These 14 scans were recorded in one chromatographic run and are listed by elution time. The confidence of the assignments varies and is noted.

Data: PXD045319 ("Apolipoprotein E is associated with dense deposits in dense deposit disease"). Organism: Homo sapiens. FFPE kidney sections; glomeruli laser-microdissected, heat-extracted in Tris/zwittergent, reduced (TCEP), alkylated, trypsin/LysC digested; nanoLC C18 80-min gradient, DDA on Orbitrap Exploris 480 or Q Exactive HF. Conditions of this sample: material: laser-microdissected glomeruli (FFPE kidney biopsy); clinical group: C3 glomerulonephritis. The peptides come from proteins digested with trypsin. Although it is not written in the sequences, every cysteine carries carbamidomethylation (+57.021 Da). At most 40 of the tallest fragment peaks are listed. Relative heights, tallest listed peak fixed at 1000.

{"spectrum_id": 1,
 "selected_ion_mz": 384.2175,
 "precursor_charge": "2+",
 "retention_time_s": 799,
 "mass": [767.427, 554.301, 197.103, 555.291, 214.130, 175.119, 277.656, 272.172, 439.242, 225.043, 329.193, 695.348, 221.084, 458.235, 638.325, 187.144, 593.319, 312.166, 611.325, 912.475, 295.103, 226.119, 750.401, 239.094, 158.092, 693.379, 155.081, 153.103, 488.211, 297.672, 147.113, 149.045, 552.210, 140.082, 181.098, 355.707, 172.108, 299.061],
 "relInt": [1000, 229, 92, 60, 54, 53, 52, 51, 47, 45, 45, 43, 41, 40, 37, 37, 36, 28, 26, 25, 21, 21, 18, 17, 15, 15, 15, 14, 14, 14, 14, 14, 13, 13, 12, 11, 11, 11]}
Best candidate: RGD(-h2o)KGPR
Estimated confidence: high
Not ruled out: -
Annotation: 158.092 = y1-NH3; 175.119 = y1; 197.103 = b2-NH3; 214.130 = b2; 272.172 = y2; 277.656 = y5++; 312.166 = y3-NH3; 329.193 = y3; 439.242 = b4; 554.301 = y5; 593.319 = b6; 611.325 = y6; 767.427 = p

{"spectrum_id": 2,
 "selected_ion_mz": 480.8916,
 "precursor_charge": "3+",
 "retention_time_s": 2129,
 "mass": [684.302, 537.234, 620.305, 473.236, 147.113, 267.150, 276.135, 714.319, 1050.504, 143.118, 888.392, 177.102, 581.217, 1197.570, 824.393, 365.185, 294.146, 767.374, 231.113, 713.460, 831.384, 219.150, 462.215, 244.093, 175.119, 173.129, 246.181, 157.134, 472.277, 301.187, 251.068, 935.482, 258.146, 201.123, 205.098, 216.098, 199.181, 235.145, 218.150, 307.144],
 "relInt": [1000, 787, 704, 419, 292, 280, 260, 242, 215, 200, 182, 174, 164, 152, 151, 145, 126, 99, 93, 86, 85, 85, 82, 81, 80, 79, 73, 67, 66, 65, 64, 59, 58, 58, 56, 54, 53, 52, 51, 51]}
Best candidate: NEFDK(me)LVCNCK
Estimated confidence: high
Not ruled out: -
Annotation: 147.113 = y1; 216.098 = a2; 244.093 = b2; 307.144 = y2; 581.217 = y4; 935.482 = y7; 1050.504 = y8; 1197.570 = y9

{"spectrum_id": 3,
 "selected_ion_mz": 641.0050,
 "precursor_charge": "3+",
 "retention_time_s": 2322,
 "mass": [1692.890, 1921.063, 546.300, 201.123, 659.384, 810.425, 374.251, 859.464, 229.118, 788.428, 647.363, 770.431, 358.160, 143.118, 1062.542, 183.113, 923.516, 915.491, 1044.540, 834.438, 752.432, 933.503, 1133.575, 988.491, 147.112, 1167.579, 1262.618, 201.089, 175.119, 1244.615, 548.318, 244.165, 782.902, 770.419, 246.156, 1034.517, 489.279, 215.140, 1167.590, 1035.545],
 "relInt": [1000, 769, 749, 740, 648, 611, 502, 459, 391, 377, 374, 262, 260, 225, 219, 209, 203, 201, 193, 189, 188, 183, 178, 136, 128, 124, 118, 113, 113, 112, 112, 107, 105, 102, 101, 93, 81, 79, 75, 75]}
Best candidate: EVSGIK(me)AAYEAELGDARK
Estimated confidence: moderate
Not ruled out: -
Annotation: 147.112 = y1; 201.089 = internal EA; 201.123 = a2; 229.118 = b2; 374.251 = y3; 489.279 = y4; 546.300 = y5; 659.384 = y6; 752.432 = b8-H2O; 770.419 = y7-H2O; 770.431 = b8; 788.428 = y7; 859.464 = y8; 915.491 = b9-H2O; 933.503 = b9; 1044.540 = b10-H2O; 1062.542 = b10; 1133.575 = b11; 1244.615 = b12-H2O; 1262.618 = b12; 1692.890 = y16

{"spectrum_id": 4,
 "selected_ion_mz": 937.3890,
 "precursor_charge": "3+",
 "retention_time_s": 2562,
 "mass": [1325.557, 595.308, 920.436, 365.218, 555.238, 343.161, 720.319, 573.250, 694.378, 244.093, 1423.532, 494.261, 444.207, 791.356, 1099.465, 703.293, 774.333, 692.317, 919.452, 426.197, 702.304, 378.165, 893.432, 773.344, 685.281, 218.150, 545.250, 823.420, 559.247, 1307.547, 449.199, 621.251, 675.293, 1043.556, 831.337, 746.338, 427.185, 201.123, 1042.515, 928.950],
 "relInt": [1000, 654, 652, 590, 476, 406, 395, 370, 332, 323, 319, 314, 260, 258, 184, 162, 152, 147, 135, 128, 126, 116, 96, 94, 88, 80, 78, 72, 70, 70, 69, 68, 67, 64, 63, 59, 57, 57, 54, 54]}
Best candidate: VESEQEELGSGEIPEGPQEEGEES(ph)R
Estimated confidence: moderate
Not ruled out: -
Annotation: 201.123 = a2; 427.185 = b4-H2O; 555.238 = b5-H2O; 559.247 = y5-H3PO4; 573.250 = b5; 685.281 = b6-NH3; 702.304 = b6; 831.337 = b7; 1099.465 = y10-H3PO4; 1325.557 = y12-H3PO4; 1423.532 = y12

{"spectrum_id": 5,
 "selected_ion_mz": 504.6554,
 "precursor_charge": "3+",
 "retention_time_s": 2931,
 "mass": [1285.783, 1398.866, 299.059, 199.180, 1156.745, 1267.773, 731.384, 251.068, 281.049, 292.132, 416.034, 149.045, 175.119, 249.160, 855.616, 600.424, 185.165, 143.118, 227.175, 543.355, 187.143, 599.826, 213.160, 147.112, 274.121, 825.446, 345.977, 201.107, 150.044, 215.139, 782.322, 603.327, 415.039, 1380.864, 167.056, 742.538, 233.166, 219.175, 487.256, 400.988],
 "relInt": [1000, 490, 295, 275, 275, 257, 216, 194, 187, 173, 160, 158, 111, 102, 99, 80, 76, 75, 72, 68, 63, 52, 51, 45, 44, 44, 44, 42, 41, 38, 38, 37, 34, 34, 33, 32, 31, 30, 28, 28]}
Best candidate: LLEATELK(me)GIK(me)LR
Estimated confidence: high
Not ruled out: -
Annotation: 175.119 = y1; 199.180 = a2; 227.175 = b2; 543.355 = y9++; 600.424 = y5; 742.538 = y6; 855.616 = y7; 1156.745 = y10; 1267.773 = y11-H2O; 1285.783 = y11; 1380.864 = y12-H2O; 1398.866 = y12

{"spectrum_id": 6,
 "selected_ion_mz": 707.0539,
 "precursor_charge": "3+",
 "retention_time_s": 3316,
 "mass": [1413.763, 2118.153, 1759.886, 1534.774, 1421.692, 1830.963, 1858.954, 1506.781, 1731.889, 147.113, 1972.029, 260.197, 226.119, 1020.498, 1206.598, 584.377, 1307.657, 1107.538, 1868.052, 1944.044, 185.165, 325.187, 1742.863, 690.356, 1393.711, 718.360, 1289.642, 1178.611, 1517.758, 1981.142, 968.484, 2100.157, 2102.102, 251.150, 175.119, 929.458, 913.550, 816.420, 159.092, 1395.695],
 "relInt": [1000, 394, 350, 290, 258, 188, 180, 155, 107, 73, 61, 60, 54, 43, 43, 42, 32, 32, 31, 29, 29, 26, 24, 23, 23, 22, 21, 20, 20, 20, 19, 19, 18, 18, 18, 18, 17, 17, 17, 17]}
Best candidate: RRYSAWAESVTNLPQVIK picked at isotope +1
Estimated confidence: very high
Not ruled out: -
Annotation: 147.113 = y1; 159.092 = imm(W); 226.119 = internal PQ; 260.197 = y2; 325.187 = internal NLP; 584.377 = y5; 816.420 = b14++; 1020.498 = b8; 1107.538 = b9; 1178.611 = a10; 1206.598 = b10; 1289.642 = b11-H2O; 1307.657 = b11; 1421.692 = b12; 1506.781 = a13; 1517.758 = b13-NH3; 1534.774 = b13; 1731.889 = a15; 1742.863 = b15-NH3; 1759.886 = b15; 1830.963 = a16; 1858.954 = b16; 1944.044 = y17-H2O; 1972.029 = b17; 2118.153 = p

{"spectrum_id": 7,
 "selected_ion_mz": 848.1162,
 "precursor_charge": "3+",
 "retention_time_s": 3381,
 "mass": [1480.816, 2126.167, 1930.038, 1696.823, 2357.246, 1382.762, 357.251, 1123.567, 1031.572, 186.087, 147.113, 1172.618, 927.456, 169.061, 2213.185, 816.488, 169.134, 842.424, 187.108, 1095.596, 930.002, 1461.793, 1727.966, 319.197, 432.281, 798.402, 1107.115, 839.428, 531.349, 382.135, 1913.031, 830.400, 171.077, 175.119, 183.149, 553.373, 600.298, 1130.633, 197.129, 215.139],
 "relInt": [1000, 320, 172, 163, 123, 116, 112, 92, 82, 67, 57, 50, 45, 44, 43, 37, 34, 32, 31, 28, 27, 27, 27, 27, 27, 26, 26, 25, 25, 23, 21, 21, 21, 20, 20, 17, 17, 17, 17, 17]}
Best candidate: GQGSSPVAMQK(me)AQQVSQGLDVLTAK
Estimated confidence: moderate
Not ruled out: -
Annotation: 147.113 = y1; 169.061 = b2-NH3; 186.087 = b2; 319.197 = y3; 432.281 = y4; 531.349 = y5; 816.488 = y8; 930.002 = y17++; 1031.572 = y10; 1130.633 = y11; 1727.966 = y16; 1913.031 = y18-NH3; 1930.038 = y18; 2126.167 = y20; 2213.185 = y21; 2357.246 = y23

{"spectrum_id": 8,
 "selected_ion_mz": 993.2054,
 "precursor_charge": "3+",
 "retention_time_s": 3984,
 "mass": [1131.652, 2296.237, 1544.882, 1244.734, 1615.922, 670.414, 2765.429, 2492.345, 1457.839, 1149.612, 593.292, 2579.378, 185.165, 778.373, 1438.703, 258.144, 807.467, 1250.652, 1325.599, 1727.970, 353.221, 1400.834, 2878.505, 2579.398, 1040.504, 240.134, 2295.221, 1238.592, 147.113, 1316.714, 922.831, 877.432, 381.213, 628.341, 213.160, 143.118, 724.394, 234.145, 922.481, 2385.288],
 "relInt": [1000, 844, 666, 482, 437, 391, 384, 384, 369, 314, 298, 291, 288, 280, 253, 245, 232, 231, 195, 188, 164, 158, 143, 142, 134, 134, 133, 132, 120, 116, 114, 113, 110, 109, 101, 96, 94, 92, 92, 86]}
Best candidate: VLGESPVPHTVLNLK(me)EPLYVGGAPDFSK
Estimated confidence: very low
Not ruled out: -
Annotation: 147.113 = y1; 185.165 = a2; 213.160 = b2; 234.145 = y2; 381.213 = y3; 593.292 = y5; 778.373 = y8; 877.432 = y9; 922.481 = y26+++; 1040.504 = y10; 1250.652 = y12; 1727.970 = b16; 2296.237 = y21; 2385.288 = b23; 2492.345 = y23; 2579.378 = y24; 2765.429 = y26; 2878.505 = y27

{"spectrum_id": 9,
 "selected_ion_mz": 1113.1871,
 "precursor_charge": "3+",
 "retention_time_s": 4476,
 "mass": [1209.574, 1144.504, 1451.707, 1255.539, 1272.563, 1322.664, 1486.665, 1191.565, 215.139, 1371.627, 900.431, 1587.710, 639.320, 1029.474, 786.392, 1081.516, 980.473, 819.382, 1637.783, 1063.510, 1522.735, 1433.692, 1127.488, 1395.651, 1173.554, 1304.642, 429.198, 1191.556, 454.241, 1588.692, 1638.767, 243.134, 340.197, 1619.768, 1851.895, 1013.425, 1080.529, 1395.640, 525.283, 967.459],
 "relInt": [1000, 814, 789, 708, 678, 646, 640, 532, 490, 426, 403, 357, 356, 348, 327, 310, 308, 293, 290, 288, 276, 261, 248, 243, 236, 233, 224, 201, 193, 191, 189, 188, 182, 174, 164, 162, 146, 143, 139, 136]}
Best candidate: EIGEATEHLTQLEADLTDVQDENFNANHAL
Estimated confidence: very high
Not ruled out: -
Annotation: 215.139 = a2; 243.134 = b2; 340.197 = y3; 429.198 = b4; 454.241 = y4; 525.283 = y5; 639.320 = y6; 786.392 = y7; 819.382 = b15++; 900.431 = y8; 980.473 = b9; 1029.474 = y9; 1063.510 = b10-H2O; 1081.516 = b10; 1127.488 = y10-NH3; 1144.504 = y10; 1191.565 = b11-H2O; 1209.574 = b11; 1255.539 = y11-NH3; 1272.563 = y11; 1322.664 = b12; 1371.627 = y12; 1433.692 = b13-H2O; 1451.707 = b13; 1486.665 = y13; 1522.735 = b14; 1587.710 = y14; 1619.768 = b15-H2O; 1637.783 = b15; 1851.895 = b17

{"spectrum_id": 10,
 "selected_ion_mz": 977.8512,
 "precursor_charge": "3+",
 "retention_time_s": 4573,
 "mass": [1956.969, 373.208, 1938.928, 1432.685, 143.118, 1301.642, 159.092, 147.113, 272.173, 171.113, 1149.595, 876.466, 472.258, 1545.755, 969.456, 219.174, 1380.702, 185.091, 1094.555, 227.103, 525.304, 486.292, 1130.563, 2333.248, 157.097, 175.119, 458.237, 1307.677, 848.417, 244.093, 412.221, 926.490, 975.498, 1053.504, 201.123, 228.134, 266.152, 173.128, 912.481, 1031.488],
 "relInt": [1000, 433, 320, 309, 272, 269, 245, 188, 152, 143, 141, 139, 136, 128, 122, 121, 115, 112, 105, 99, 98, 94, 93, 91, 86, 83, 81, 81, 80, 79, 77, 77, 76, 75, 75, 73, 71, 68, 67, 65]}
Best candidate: AVDQSVLLMK(me)PDAELSASSVYNLLPEK
Estimated confidence: very low
Not ruled out: -
Annotation: 143.118 = a2; 147.113 = y1; 171.113 = b2; 173.128 = internal LS-CO; 201.123 = internal LS; 227.103 = internal PE; 228.134 = internal NL; 244.093 = internal DQ; 373.208 = y3; 486.292 = y4; 876.466 = y7; 926.490 = b18-H2O++; 1149.595 = y10; 1307.677 = y12; 1956.969 = b19

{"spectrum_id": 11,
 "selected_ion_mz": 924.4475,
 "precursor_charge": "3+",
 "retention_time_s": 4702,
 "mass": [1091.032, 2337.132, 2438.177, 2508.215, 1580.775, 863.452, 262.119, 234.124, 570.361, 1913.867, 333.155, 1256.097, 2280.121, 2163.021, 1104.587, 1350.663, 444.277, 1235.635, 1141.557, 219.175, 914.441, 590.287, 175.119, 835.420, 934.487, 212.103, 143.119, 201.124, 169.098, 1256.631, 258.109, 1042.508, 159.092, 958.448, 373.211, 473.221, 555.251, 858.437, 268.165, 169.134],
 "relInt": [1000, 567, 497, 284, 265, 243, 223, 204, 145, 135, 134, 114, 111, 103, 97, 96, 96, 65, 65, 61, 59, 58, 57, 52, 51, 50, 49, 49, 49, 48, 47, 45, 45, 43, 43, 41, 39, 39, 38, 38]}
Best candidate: NFATGVPAVSMDELAAFADSYGQRPR picked at isotope +1
Estimated confidence: high
Not ruled out: -
Annotation: 169.098 = internal PA; 175.119 = y1; 234.124 = a2; 262.119 = b2; 268.165 = internal VPA; 333.155 = b3; 473.221 = b5-H2O; 590.287 = b6; 863.452 = y7; 1042.508 = y19++; 1091.032 = y20++; 1580.775 = y14; 1913.867 = y17; 2163.021 = y20-H2O; 2280.121 = y21; 2337.132 = y22; 2438.177 = y23

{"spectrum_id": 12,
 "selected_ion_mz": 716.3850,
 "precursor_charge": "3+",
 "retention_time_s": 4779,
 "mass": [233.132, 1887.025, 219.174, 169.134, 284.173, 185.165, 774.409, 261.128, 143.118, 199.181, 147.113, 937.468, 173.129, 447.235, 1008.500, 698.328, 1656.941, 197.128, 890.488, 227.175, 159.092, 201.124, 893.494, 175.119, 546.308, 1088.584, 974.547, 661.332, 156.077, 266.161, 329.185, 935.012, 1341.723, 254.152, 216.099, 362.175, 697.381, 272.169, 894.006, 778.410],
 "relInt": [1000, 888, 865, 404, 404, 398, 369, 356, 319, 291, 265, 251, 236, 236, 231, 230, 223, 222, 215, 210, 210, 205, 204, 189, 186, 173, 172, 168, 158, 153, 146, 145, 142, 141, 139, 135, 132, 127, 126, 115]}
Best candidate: M(ox)LTELEK(me)ALNSIIDVYHK
Estimated confidence: moderate
Not ruled out: M(ox)LTELE(me)KALNSIIDVYHK (very low); M(ox)LTE(me)LEKALNSIIDVYHK (very low)
Positional isomers that this scan does not fully resolve.
Annotation under the best match: 147.113 = y1; 173.129 = internal SI-CO; 197.128 = b2-CH4SO; 199.181 = internal II-CO; 201.124 = internal SI; 227.175 = internal II; 233.132 = a2; 261.128 = b2; 266.161 = y2-H2O; 284.173 = y2; 362.175 = b3; 447.235 = y3; 546.308 = y4; 661.332 = y5; 774.409 = y6; 893.494 = y15++; 935.012 = y16-H2O++; 1088.584 = y9; 1656.941 = y14; 1887.025 = y16

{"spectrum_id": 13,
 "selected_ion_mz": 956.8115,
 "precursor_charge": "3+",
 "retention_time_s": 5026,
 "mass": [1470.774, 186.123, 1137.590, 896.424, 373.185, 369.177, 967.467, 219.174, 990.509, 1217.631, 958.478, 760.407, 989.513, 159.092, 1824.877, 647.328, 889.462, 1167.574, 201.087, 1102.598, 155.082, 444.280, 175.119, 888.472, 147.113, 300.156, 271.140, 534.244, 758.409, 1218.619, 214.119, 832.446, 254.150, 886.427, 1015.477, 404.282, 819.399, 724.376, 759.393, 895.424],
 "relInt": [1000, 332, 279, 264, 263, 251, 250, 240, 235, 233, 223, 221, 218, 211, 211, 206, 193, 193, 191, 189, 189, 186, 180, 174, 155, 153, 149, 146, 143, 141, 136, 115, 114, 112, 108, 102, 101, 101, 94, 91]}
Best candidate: EAVFPFQPGSVAEVCITFDQAN(deam)LTVK
Estimated confidence: very low
Not ruled out: EAVFPFQPGSVAEVCITFDQ(deam)ANLTVK (very low)
Positional isomers that this scan does not fully resolve.
Annotation under the best match: 147.113 = y1; 201.087 = b2; 300.156 = b3; 819.399 = b7; 889.462 = y8; 1137.590 = y10

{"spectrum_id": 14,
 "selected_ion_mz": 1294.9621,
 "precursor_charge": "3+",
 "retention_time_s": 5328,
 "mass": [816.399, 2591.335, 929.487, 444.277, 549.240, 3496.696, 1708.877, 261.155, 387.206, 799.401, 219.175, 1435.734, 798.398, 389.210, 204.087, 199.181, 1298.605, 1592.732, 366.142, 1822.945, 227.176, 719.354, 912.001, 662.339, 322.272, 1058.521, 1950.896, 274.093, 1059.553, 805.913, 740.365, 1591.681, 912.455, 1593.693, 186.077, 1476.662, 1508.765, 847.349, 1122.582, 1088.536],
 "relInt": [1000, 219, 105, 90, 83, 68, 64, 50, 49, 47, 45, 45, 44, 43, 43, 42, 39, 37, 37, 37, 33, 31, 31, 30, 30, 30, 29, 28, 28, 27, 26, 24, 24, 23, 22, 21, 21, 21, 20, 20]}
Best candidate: ILCPGGEGFRPNPITVILEDIDECQ(deam)ELPGLCQGGK
Estimated confidence: low
Not ruled out: -
Annotation: 199.181 = a2; 227.176 = b2; 261.155 = y3; 387.206 = b3; 389.210 = y4; 549.240 = y5; 662.339 = y6; 719.354 = y7; 816.399 = y8; 912.455 = y9-NH3; 929.487 = y9; 1058.521 = y10; 1476.662 = y13; 1508.765 = b14; 1591.681 = y14; 1708.877 = b16; 3496.696 = y32